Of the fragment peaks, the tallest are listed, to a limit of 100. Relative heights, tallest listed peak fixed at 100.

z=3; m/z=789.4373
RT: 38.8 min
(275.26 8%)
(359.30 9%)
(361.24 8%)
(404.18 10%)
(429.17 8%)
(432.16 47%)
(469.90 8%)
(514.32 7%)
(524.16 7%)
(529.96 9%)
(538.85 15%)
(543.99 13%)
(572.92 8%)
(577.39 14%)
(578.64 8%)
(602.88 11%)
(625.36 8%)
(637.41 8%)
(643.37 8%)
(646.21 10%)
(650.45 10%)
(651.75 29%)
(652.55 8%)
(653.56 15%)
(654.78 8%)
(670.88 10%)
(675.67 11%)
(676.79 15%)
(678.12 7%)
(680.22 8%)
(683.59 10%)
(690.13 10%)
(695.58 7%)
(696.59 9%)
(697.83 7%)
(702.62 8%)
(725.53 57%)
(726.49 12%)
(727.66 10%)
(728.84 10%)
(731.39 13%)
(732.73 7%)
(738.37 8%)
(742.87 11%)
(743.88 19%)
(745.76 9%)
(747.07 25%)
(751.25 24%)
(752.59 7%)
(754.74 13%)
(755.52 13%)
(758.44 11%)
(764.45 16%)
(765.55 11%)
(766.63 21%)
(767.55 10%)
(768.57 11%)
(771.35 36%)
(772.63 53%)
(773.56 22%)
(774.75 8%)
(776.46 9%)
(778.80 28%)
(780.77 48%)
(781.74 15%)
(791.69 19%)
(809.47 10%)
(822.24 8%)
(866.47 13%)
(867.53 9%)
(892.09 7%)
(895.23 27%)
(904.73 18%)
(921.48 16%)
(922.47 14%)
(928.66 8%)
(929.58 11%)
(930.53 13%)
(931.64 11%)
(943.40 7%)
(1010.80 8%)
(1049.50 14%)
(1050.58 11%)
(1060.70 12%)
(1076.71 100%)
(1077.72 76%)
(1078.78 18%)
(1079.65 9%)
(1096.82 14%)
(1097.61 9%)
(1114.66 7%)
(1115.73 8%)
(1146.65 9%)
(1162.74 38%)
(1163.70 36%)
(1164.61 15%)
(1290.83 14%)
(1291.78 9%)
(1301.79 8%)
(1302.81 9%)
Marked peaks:
| m/z | ion |
|---|---|
| 514.32 | b4-NH3+ |
| 538.85 | y9++ |
| 572.92 | b9-H2O++ |
| 602.88 | y10++ |
| 646.21 | b10++ |
| 751.25 | b12++ |
| 866.47 | y7+ |
| 867.53 | y7+ iso1 |
| 921.48 | b7+ |
| 1049.50 | b8+ |
| 1050.58 | b8+ iso1 |
| 1076.71 | y9+ |
| 1077.72 | y9+ iso1 |
| 1096.82 | b18++ |
| 1162.74 | b9+ |
| 1290.83 | b10+ |
| 1291.78 | b10+ iso1 |
Best hit: VQFRFNEQLKPLTADYLKR (very likely, 90%)
Mods: none | Elemental formula: C109H172N30O29 | Precursor mass error: -0.2 ppm | Explained intensity: 25% | Cleavages seen: 6 of 18 | Precursor neutral mass: 2365.290 Da

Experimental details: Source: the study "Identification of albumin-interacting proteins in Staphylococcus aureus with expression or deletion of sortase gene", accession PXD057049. The sample derives from Staphylococcus aureus. Recorded for this sample: genotype: wild type; treatment: albumin bait; extract: albumin pull-down. The sample was digested using trypsin. Fragmentation was carried out by CID, with LTQ Orbitrap Elite as the instrument. Fragment masses are of low resolution, good to about 0.5 m/z.